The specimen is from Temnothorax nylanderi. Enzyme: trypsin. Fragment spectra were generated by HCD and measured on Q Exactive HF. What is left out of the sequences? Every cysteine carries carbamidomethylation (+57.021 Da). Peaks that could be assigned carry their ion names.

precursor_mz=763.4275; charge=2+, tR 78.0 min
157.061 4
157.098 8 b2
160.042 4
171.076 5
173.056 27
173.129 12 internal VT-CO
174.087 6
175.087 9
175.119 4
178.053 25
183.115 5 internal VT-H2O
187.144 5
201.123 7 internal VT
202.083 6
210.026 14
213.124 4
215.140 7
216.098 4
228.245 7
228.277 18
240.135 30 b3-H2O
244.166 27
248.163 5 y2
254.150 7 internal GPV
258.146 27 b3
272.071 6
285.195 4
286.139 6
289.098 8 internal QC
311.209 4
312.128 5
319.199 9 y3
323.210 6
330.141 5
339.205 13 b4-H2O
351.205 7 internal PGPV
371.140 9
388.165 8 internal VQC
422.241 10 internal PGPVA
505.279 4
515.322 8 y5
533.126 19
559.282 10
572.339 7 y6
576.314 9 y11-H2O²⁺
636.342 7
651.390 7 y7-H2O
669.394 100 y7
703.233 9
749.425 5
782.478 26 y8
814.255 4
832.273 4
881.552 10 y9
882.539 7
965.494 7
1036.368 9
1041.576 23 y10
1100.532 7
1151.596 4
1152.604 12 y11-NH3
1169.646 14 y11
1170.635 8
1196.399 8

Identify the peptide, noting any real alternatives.
GVTVQCVLPGPVATK (99%)